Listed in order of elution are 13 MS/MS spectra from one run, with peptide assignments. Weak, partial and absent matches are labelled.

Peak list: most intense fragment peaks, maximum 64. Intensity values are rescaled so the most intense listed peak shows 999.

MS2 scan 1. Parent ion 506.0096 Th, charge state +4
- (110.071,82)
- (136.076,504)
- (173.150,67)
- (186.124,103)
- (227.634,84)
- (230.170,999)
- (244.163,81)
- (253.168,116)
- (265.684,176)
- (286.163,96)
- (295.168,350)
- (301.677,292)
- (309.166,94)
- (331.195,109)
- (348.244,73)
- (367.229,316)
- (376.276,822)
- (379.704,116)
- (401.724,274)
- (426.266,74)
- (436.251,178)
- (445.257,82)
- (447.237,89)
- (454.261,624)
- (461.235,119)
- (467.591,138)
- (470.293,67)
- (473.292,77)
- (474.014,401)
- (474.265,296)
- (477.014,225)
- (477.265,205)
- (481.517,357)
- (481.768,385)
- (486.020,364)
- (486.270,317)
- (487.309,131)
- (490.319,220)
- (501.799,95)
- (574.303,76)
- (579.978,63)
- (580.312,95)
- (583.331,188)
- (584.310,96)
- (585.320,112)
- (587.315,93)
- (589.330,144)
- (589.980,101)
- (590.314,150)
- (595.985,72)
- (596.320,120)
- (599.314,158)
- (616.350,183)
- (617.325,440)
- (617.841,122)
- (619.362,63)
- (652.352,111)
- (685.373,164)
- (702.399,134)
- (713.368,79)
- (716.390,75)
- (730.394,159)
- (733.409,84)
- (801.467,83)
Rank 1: [TMT6plex]-TRDSS[Phospho]YIRNENK[TMT6plex]
Certainty: 0.70
Alternative assignments: [TMT6plex]-TRDS[Phospho]SYIRNENK[TMT6plex] (0.25)
Positional isomers that this scan does not fully resolve.
From protein: Cyclin-dependent kinases regulatory subunit (PF3D7_0105800, Q8I283)
Protein's organism: Plasmodium falciparum
Marked peaks (best match):
* 230.170 = intact tag
* 376.276 = y1+
* 136.076 = immonium Y
* 481.768 = precursor-H3PO4++++ isotope
* 481.517 = precursor-H3PO4++++
* 301.677 = b3++
* 490.319 = y2+
* 583.331 = y7++
* 436.251 = y5-H2O++
* 617.841 = y8-H3PO4++
* 461.235 = b6-H3PO4++
* 379.704 = b5-H3PO4++
* 585.320 = b3-NH3+
* 501.799 = y6++
* 733.409 = y4+
* 445.257 = y5++
* 244.163 = b2++
* 473.292 = y2-NH3+
* 470.293 = b2-NH3+
* 619.362 = y3+

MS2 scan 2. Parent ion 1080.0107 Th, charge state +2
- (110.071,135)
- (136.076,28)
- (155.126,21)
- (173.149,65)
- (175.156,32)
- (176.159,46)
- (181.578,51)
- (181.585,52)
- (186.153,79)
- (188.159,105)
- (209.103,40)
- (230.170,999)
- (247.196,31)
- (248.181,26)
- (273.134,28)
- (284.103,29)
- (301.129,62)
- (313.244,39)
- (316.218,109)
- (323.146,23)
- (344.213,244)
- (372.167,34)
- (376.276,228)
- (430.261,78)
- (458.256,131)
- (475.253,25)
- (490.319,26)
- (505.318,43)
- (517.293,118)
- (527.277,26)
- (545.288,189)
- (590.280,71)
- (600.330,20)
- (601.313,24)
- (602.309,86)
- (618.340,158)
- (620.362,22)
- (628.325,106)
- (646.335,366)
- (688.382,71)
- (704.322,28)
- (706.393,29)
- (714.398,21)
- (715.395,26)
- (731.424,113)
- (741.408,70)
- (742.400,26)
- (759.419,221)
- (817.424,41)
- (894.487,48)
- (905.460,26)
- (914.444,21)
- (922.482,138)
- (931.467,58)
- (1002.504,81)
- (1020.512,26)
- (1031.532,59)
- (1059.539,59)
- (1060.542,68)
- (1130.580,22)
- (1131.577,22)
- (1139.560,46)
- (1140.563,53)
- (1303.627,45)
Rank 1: [TMT6plex]-NNSTIYHANES[Phospho]NEK[TMT6plex]
Certainty: 0.99
From protein: Peptidase, putative (PF3D7_0321500, O97289)
Protein's organism: Plasmodium falciparum
Marked peaks:
* 230.170 = intact tag
* 646.335 = b4+
* 344.213 = b1+
* 376.276 = y1+
* 759.419 = b5+
* 545.288 = b3+
* 618.340 = a4+
* 922.482 = b6+
* 110.071 = immonium H
* 458.256 = b2+
* 517.293 = a3+
* 731.424 = a5+
* 316.218 = a1+
* 628.325 = b4-H2O+
* 1002.504 = y7-H3PO4+
* 430.261 = a2+
* 688.382 = y4-H3PO4+
* 741.408 = b5-H2O+
* 1060.542 = b7+ isotope
* 301.129 = internal-YH
* 1059.539 = b7+
* 931.467 = y6-H3PO4+
* 1140.563 = y8-H3PO4+ isotope
* 894.487 = a6+
* 1139.560 = y8-H3PO4+
* 505.318 = y2+
* 817.424 = y5-H3PO4+
* 209.103 = internal-HA
* 372.167 = internal-YHA
* 273.134 = internal-YH-CO
* 136.076 = immonium Y
* 742.400 = b5-NH3+
* 527.277 = b3-H2O+
* 905.460 = b6-NH3+
* 323.146 = internal-HAN
* 1131.577 = b8+ isotope
* 1130.580 = b8+

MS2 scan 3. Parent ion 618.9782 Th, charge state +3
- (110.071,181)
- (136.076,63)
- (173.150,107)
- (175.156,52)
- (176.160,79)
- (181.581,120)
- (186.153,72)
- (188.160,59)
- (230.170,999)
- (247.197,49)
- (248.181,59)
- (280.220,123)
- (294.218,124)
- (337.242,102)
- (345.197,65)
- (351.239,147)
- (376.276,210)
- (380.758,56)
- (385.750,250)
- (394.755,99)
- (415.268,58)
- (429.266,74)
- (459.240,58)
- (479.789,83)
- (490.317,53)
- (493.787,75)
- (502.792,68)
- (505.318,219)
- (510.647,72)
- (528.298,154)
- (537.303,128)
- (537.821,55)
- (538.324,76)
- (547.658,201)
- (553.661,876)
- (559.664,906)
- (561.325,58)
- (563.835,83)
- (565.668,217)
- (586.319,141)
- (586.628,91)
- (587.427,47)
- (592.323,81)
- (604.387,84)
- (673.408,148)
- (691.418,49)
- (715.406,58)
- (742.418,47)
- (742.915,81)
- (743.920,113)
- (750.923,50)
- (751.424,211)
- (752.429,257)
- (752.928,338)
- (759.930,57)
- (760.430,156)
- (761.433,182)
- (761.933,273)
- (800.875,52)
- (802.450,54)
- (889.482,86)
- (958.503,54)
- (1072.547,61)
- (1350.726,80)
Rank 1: [TMT6plex]-K[TMT6plex]NS[Phospho]SDDYMK[TMT6plex]
Certainty: 0.30
Alternative assignments: [TMT6plex]-K[TMT6plex]NSS[Phospho]DDYMK[TMT6plex] (0.30); [TMT6plex]-K[TMT6plex]NSSDDY[Phospho]MK[TMT6plex] (0.20)
Positional isomers that this scan does not fully resolve.
From protein: Major facilitator superfamily domain-containing protein, putative (PF3D7_1203400, Q8I611)
Protein's organism: Plasmodium falciparum
Marked peaks (best match):
* 230.170 = intact tag
* 385.750 = b3-H3PO4++
* 376.276 = y1+
* 351.239 = b2++
* 586.319 = precursor-H3PO4+++
* 294.218 = b1++
* 429.266 = b4-H3PO4++
* 136.076 = immonium Y
* 587.427 = b1+

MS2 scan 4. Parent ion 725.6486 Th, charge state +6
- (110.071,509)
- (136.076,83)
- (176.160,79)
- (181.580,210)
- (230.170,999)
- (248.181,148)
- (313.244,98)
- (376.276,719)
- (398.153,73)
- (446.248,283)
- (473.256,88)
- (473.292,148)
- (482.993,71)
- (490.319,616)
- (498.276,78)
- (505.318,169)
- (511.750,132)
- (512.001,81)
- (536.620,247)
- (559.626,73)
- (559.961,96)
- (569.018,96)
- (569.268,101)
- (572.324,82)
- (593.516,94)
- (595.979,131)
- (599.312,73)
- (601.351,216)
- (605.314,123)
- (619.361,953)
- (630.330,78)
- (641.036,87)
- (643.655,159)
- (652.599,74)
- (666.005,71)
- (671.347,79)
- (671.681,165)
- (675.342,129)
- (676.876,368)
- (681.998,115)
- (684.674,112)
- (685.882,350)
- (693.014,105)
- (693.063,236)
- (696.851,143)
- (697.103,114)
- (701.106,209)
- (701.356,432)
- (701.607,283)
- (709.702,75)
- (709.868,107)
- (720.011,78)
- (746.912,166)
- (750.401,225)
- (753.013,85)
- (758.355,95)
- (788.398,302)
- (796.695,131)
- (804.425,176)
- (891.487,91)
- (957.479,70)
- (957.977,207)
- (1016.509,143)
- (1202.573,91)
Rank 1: [TMT6plex]-RNIYDEK[TMT6plex]DDS[Phospho]HDDNDDGDNM[Oxidation]ENHM[Oxidation]NGIENK[TMT6plex]
Certainty: 0.60
Marked peaks:
* 230.170 = intact tag
* 619.361 = y3+
* 376.276 = y1+
* 490.319 = y2+
* 110.071 = immonium H
* 446.248 = b5++
* 536.620 = b9+++
* 601.351 = y3-H2O+
* 804.425 = b9++
* 746.912 = b8++
* 473.292 = y2-NH3+
* 891.487 = b5+
* 136.076 = immonium Y
* 498.276 = b8+++

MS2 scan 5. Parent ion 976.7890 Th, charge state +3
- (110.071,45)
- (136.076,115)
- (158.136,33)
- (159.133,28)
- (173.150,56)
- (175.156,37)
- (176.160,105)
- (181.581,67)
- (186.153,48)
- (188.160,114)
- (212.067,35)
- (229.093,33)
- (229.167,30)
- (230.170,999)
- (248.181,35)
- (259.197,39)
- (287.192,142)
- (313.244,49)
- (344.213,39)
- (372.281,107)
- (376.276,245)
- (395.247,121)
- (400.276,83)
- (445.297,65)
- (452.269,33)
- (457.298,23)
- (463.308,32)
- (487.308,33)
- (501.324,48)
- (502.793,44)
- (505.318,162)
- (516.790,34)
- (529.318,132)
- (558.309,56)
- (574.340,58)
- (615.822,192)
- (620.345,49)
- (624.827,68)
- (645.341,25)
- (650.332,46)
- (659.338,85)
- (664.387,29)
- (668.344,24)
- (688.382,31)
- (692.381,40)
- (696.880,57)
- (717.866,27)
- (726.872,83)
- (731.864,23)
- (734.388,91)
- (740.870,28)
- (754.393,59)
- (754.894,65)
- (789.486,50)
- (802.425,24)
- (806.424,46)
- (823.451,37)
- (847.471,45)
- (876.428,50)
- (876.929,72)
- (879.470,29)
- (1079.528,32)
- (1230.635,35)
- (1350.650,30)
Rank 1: [TMT6plex]-GIEYNK[TMT6plex]NDDEDYNNNES[Phospho]K[TMT6plex]
Certainty: 0.99
From protein: SNF2 helicase, putative (PF3D7_0624600, C6KT82)
Protein's organism: Plasmodium falciparum
Marked peaks:
* 230.170 = intact tag
* 376.276 = y1+
* 287.192 = b1+
* 529.318 = b3+
* 136.076 = immonium Y
* 372.281 = a2+
* 400.276 = b2+
* 876.929 = b11++ isotope
* 445.297 = y2-H3PO4+
* 754.894 = b9++ isotope
* 754.393 = b9++
* 574.340 = y3-H3PO4+
* 696.880 = b8++
* 876.428 = b11++
* 501.324 = a3+
* 806.424 = b5+
* 692.381 = b4+
* 259.197 = a1+
* 1079.528 = y7-H3PO4+
* 688.382 = y4-H3PO4+
* 664.387 = a4+
* 802.425 = y5-H3PO4+

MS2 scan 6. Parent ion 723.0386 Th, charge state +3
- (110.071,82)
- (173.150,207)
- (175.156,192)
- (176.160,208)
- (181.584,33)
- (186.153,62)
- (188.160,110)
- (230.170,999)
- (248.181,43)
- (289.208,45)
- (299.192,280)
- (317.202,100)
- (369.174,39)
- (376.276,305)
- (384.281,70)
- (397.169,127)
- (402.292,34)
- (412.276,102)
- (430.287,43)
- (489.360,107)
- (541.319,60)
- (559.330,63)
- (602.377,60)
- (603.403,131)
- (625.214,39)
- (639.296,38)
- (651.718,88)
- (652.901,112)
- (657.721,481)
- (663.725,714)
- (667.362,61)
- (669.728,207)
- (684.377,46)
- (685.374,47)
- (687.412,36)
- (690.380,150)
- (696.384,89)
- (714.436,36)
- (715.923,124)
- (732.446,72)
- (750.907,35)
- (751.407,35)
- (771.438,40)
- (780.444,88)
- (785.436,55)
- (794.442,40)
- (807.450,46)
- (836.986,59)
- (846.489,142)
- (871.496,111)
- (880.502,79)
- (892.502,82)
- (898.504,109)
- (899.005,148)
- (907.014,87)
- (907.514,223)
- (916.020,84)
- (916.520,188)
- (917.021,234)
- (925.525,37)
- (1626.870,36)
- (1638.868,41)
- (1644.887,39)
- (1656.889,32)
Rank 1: [TMT6plex]-S[Phospho]IEGS[Phospho]TK[TMT6plex]NENLK[TMT6plex]
Certainty: 0.70
Alternative assignments: [TMT6plex]-S[Phospho]IEGST[Phospho]K[TMT6plex]NENLK[TMT6plex] (0.25)
Positional isomers that this scan does not fully resolve.
From protein: peptidylprolyl isomerase (PF3D7_0812500, Q8IAW1)
Protein's organism: Plasmodium falciparum
Marked peaks (best match):
* 230.170 = intact tag
* 376.276 = y1+
* 690.380 = precursor-H3PO4+++
* 846.489 = y5+
* 603.403 = y3+
* 397.169 = b1+
* 715.923 = y9-H3PO4++
* 652.901 = y7++
* 489.360 = y2+
* 412.276 = b2-H3PO4+
* 780.444 = y10-H3PO4++
* 732.446 = y4+
* 602.377 = y6++
* 541.319 = b3-H3PO4+
* 836.986 = y11-H3PO4++
* 369.174 = a1+
* 639.296 = b3+
* 714.436 = y4-H2O+
* 687.412 = y8-H3PO4++

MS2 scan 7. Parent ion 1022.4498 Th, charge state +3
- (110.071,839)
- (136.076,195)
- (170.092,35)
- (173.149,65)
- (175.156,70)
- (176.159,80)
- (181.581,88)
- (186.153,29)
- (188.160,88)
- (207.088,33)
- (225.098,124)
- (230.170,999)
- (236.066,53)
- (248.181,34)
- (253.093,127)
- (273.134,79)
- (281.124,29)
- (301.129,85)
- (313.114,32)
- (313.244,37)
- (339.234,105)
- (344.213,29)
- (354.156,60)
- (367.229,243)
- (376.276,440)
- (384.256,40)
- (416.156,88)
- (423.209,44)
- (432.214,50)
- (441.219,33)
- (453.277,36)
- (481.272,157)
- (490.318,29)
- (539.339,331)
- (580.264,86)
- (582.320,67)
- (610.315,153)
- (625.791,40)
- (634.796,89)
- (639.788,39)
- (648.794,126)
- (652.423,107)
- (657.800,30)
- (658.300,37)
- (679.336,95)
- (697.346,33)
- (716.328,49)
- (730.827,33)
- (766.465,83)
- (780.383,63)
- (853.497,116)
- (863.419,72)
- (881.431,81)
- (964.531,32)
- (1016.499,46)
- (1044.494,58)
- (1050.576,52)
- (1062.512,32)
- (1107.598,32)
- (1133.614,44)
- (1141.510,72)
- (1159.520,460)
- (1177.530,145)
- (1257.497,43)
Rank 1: [TMT6plex]-HNEST[Phospho]TYDHYASTTS[Phospho]QSNLYK[TMT6plex]
Certainty: 0.25
Alternative assignments: [TMT6plex]-HNESTT[Phospho]YDHYASTTS[Phospho]QSNLYK[TMT6plex] (0.20); [TMT6plex]-HNEST[Phospho]TYDHYAS[Phospho]TTSQSNLYK[TMT6plex] (0.05); [TMT6plex]-HNESTT[Phospho]YDHYAS[Phospho]TTSQSNLYK[TMT6plex] (0.05)
Positional isomers that this scan does not fully resolve.
Marked peaks (best match):
* 230.170 = intact tag
* 110.071 = immonium H
* 1159.520 = b8-H3PO4+
* 376.276 = y1+
* 539.339 = y2+
* 367.229 = b1+
* 136.076 = immonium Y
* 481.272 = b2+
* 610.315 = b3+
* 253.093 = internal-DH
* 648.794 = b9-H3PO4++
* 225.098 = internal-DH-CO
* 853.497 = y5+
* 652.423 = y3+
* 339.234 = a1+
* 679.336 = b4-H2O+
* 416.156 = internal-YDH
* 580.264 = b8-H3PO4++
* 301.129 = internal-HY
* 766.465 = y4+
* 881.431 = b6-H3PO4+
* 273.134 = internal-HY-CO
* 582.320 = a3+
* 780.383 = b5-H3PO4+
* 1044.494 = b7-H3PO4+
* 1050.576 = y7-H3PO4+
* 1257.497 = b8+
* 453.277 = a2+
* 441.219 = b6-H3PO4++
* 697.346 = b4+
* 964.531 = y6-NH3+

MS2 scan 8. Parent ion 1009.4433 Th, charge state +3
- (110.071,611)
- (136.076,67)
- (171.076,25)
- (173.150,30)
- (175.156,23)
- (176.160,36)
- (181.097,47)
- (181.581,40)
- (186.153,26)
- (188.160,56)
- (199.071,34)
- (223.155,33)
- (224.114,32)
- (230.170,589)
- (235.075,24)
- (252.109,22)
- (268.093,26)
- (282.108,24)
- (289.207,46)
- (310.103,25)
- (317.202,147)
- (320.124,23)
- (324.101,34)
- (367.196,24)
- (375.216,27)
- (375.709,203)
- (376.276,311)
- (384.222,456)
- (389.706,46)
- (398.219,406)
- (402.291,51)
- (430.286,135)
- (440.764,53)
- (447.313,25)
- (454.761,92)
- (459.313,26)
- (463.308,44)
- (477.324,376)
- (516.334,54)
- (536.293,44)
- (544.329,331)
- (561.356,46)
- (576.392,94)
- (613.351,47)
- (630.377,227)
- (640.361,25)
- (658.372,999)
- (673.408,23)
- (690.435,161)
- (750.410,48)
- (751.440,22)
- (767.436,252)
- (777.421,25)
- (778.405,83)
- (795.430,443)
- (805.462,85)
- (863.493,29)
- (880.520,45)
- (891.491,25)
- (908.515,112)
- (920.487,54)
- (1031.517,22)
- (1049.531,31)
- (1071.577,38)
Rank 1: [TMT6plex]-SLNNHIYC[Carbamidomethyl]SM[Oxidation]SES[Phospho]EEDDNVTK[TMT6plex]
Certainty: 0.35
Alternative assignments: [TMT6plex]-SLNNHIYC[Carbamidomethyl]SM[Oxidation]S[Phospho]ESEEDDNVTK[TMT6plex] (0.30); [TMT6plex]-SLNNHIYC[Carbamidomethyl]S[Phospho]M[Oxidation]SESEEDDNVTK[TMT6plex] (0.30)
Positional isomers that this scan does not fully resolve.
From protein: Uncharacterized protein (PF3D7_1025900, A0A143ZYA5)
Protein's organism: Plasmodium falciparum
Marked peaks (best match):
* 658.372 = b4+
* 110.071 = immonium H
* 230.170 = intact tag
* 795.430 = b5+
* 398.219 = b5++
* 477.324 = y2+
* 544.329 = b3+
* 376.276 = y1+
* 767.436 = a5+
* 630.377 = a4+
* 690.435 = y4+
* 317.202 = b1+
* 430.286 = b2+
* 908.515 = b6+
* 576.392 = y3+
* 454.761 = b6++
* 805.462 = y5+
* 778.405 = b5-NH3+
* 136.076 = immonium Y
* 920.487 = y6+
* 516.334 = a3+
* 402.291 = a2+
* 289.207 = a1+
* 389.706 = b5-NH3++
* 880.520 = a6+
* 536.293 = b7++
* 1071.577 = b7+
* 324.101 = internal-YC[Carbamidomethyl]
* 224.114 = internal-NH-CO
* 1049.531 = y7+
* 459.313 = y2-H2O+
* 640.361 = b4-H2O+
* 777.421 = b5-H2O+
* 891.491 = b6-NH3+
* 235.075 = internal-SM[Oxidation]
* 673.408 = y4-NH3+
* 252.109 = internal-NH
* 1031.517 = y7-H2O+

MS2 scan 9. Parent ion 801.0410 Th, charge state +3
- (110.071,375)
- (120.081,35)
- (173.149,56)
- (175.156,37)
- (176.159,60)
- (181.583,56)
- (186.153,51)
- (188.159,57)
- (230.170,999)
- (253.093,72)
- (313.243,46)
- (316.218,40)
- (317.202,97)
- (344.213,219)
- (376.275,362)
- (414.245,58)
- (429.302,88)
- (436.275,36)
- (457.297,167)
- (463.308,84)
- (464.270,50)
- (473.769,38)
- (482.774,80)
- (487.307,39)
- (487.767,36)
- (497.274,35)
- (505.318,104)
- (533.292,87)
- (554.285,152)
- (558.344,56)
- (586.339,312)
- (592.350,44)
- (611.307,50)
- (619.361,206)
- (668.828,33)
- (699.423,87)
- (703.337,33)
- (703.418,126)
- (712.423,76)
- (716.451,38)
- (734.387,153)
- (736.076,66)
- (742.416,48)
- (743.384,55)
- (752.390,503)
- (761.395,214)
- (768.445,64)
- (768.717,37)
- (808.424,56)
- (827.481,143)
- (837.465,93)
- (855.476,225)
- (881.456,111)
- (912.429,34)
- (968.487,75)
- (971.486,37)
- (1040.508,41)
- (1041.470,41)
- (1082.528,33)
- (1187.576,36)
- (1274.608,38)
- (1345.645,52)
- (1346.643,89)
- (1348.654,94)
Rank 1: [TMT6plex]-NIELS[Phospho]SHDNNSFDNEK[TMT6plex]
Certainty: 0.80
Alternative assignments: [TMT6plex]-NIELSS[Phospho]HDNNSFDNEK[TMT6plex] (0.20)
Positional isomers that this scan does not fully resolve.
From protein: Uncharacterized protein (PF3D7_1021700, Q8IJI6)
Protein's organism: Plasmodium falciparum
Marked peaks (best match):
* 230.170 = intact tag
* 110.071 = immonium H
* 376.275 = y1+
* 586.339 = b3+
* 855.476 = b6-H3PO4+
* 344.213 = b1+
* 619.361 = y3+
* 457.297 = b2+
* 734.387 = y4+
* 554.285 = b8-H3PO4++
* 881.456 = y5+
* 505.318 = y2+
* 429.302 = a2+
* 699.423 = b4+
* 968.487 = y6+
* 253.093 = internal-HD
* 768.445 = b5-H3PO4+
* 558.344 = a3+
* 611.307 = b9-H3PO4++
* 316.218 = a1+
* 487.307 = y2-H2O+
* 120.081 = immonium F
* 1082.528 = y7+

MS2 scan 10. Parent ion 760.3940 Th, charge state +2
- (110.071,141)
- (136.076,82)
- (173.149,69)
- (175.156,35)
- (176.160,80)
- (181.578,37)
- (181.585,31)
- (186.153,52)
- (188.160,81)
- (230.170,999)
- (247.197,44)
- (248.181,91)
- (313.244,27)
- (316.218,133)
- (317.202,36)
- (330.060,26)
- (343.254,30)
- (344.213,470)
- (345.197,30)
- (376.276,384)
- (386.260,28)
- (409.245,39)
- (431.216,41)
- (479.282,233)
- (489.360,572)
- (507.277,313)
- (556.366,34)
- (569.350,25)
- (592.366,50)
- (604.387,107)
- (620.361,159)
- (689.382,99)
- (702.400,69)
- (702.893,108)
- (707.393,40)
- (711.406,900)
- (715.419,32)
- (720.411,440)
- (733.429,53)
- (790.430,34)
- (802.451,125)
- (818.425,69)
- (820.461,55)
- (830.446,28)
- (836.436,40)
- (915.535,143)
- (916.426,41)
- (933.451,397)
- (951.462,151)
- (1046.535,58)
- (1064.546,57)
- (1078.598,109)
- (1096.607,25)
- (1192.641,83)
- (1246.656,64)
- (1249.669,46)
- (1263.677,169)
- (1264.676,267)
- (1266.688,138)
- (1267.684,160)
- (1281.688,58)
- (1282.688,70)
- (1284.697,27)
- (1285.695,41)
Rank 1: [TMT6plex]-NYLS[Phospho]EDIK[TMT6plex]
Certainty: 0.99
Marked peaks:
* 230.170 = intact tag
* 711.406 = precursor-H3PO4++
* 489.360 = y2+
* 344.213 = b1+
* 933.451 = b6-H3PO4+
* 376.276 = y1+
* 507.277 = b2+
* 479.282 = a2+
* 620.361 = b3+
* 915.535 = y6-H3PO4+
* 316.218 = a1+
* 802.451 = y5-H3PO4+
* 1078.598 = y7-H3PO4+
* 604.387 = y3+
* 689.382 = b4-H3PO4+
* 136.076 = immonium Y
* 818.425 = b5-H3PO4+
* 1046.535 = b7-H3PO4+
* 733.429 = y4+
* 592.366 = a3+
* 715.419 = y4-H2O+

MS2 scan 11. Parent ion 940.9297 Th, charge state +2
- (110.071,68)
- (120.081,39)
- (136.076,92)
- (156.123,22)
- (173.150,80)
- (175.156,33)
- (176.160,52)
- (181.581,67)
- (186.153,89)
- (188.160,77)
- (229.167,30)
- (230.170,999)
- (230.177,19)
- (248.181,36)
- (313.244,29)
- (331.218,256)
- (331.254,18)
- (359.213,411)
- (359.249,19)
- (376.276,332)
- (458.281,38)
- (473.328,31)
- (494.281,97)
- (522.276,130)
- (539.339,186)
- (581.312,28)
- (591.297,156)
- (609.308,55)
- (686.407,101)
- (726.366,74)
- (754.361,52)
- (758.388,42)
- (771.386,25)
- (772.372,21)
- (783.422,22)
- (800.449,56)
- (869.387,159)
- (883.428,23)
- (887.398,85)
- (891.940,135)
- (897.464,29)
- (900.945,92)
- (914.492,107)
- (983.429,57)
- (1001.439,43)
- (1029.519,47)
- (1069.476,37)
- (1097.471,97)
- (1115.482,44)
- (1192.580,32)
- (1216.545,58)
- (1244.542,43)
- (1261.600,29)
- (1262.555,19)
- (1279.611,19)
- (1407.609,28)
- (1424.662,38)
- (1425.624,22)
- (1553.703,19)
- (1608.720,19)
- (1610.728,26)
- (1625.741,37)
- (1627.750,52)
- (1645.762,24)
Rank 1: [TMT6plex]-EYS[Phospho]YDNNFYK[TMT6plex]
Certainty: 0.99
From protein: Allantoicase domain-containing protein (PF3D7_0729100, C0H4Q1)
Protein's organism: Plasmodium falciparum
Marked peaks:
* 230.170 = intact tag
* 359.213 = b1+
* 376.276 = y1+
* 331.218 = a1+
* 539.339 = y2+
* 869.387 = b5-H3PO4+
* 591.297 = b3-H3PO4+
* 891.940 = precursor-H3PO4++
* 522.276 = b2+
* 914.492 = y5+
* 686.407 = y3+
* 1097.471 = b7-H3PO4+
* 494.281 = a2+
* 136.076 = immonium Y
* 983.429 = b6-H3PO4+
* 800.449 = y4+
* 754.361 = b4-H3PO4+
* 1029.519 = y6+
* 1244.542 = b8-H3PO4+
* 120.081 = immonium F
* 1424.662 = y9-H3PO4+
* 1192.580 = y7+
* 897.464 = y5-NH3+
* 1261.600 = y8-H3PO4+
* 1407.609 = b9-H3PO4+
* 783.422 = y4-NH3+
* 359.249 = y1-NH3+

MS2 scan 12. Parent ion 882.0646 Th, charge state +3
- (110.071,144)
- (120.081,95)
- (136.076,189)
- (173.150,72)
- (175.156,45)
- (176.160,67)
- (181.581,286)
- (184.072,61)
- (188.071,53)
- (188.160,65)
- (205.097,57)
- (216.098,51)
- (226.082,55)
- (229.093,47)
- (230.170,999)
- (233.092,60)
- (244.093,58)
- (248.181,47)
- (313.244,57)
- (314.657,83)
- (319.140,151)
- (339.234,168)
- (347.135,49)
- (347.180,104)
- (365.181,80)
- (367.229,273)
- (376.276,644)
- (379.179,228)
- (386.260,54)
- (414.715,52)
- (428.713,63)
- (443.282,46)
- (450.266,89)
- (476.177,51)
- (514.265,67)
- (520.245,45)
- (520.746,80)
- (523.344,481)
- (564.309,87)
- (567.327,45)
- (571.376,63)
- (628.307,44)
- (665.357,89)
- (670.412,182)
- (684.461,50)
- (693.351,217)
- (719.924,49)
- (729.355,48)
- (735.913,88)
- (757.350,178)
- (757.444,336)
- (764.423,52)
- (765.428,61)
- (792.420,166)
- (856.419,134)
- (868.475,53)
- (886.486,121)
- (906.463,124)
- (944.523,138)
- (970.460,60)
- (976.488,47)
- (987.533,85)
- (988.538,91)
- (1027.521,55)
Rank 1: [TMT6plex]-HM[Oxidation]NEVNS[Phospho]YENNTESFFK[TMT6plex]
Certainty: 0.95
From protein: Uncharacterized protein (PF3D7_1464500, Q8IKJ2)
Protein's organism: Plasmodium falciparum
Marked peaks:
* 230.170 = intact tag
* 376.276 = y1+
* 523.344 = y2+
* 757.444 = y4+
* 367.229 = b1+
* 379.179 = b4++
* 693.351 = b4-CH4SO+
* 136.076 = immonium Y
* 670.412 = y3+
* 757.350 = b4+
* 339.234 = a1+
* 792.420 = b5-CH4SO+
* 110.071 = immonium H
* 856.419 = b5+
* 906.463 = b6-CH4SO+
* 886.486 = y5+
* 120.081 = immonium F
* 988.538 = y6+ isotope
* 450.266 = b2-CH4SO+
* 564.309 = b3-CH4SO+
* 987.533 = y6+
* 314.657 = b3++
* 514.265 = b2+
* 428.713 = b5++
* 970.460 = b6+
* 244.093 = internal-NE
* 226.082 = internal-NE-H2O
* 868.475 = y5-H2O+
* 216.098 = internal-NT
* 729.355 = a4+
* 229.093 = internal-NN
* 520.245 = b7-H3PO4++
* 628.307 = b3+

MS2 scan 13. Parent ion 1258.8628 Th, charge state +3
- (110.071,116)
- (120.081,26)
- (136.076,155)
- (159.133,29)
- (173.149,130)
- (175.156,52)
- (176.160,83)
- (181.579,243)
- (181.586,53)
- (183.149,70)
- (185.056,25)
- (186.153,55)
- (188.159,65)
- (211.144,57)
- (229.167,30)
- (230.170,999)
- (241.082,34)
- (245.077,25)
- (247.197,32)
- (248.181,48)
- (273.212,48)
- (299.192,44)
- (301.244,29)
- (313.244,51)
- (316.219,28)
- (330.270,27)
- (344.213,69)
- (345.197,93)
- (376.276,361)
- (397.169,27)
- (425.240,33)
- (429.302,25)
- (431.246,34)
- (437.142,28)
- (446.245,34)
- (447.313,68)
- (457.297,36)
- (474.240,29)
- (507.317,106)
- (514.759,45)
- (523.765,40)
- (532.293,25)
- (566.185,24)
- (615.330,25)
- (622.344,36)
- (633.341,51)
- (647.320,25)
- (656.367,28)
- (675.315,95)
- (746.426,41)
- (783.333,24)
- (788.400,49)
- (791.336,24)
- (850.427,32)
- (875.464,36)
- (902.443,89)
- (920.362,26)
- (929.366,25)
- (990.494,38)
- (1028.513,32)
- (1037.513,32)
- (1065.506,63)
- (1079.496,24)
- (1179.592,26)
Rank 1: [TMT6plex]-SSNRWADMC[Carbamidomethyl]EDC[Carbamidomethyl]DAPLVDT[Phospho]YNDNNDMK[TMT6plex]
Certainty: 0.35
Alternative assignments: [TMT6plex]-S[Phospho]SNRWADMC[Carbamidomethyl]EDC[Carbamidomethyl]DAPLVDTYNDNNDMK[TMT6plex] (0.30); [TMT6plex]-SSNRWADMC[Carbamidomethyl]EDC[Carbamidomethyl]DAPLVDTY[Phospho]NDNNDMK[TMT6plex] (0.20)
Positional isomers that this scan does not fully resolve.
From protein: RNA-binding protein, putative (PF3D7_1110400, Q8IIQ7)
Protein's organism: Plasmodium falciparum
Marked peaks (best match):
* 230.170 = intact tag
* 376.276 = y1+
* 136.076 = immonium Y
* 507.317 = y2+
* 514.759 = b7-H2O++
* 523.765 = b7++
* 622.344 = y3+
* 425.240 = internal-PLVD
* 850.427 = y5+
* 1028.513 = b7-H2O+
* 656.367 = b4-H2O+
* 791.336 = b11++
* 1079.496 = y7+

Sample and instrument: Sample from Plasmodium falciparum 3D7. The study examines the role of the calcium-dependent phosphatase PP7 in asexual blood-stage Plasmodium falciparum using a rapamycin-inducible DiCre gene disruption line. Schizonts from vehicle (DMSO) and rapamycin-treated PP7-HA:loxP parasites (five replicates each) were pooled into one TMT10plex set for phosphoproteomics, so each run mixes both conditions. The sample: strain: 3D7 DiCre PP7-HA:loxP; material: schizonts (saponin-lysed parasite pellet); medium: RPMI 1640 with Albumax II in human erythrocytes; extract: SMOAC phosphopeptide enrichment, basic reversed-phase fractionation; tmt channels: vehicle (DMSO) vs rapamycin-induced PP7 disruption, 5 each; fraction: fraction 4. Proteolytic enzyme: trypsin. The fragmentation method was HCD, and the measurements were made on Orbitrap Eclipse.